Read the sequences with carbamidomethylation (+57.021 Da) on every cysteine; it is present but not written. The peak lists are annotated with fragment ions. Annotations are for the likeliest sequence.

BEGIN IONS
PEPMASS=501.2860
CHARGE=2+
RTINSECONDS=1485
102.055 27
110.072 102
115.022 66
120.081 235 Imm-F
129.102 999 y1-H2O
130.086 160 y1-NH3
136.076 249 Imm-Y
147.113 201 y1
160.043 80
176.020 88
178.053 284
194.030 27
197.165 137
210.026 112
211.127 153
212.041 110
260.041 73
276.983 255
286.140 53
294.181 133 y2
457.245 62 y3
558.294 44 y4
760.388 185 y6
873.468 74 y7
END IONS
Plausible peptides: {"KITTTYFK": "very strong, 99%"}
Chemical formula: C48H76N10O13
Monoisotopic mass: 1000.5593 Da
Precursor error: -1.9 ppm
Intensity explained: 60%
Cleavages seen: 6 of 7
Neutral mass: 1000.557 Da

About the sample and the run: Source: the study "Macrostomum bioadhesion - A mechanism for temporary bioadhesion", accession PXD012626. Organism(s): Macrostomum lignano. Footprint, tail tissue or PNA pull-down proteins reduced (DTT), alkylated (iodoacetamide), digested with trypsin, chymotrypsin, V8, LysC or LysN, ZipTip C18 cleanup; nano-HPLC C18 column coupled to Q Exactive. Sample conditions: strain: DV1; material: adhesive footprints. Enzyme: trypsin. Spectra from Q Exactive, fragmentation method HCD.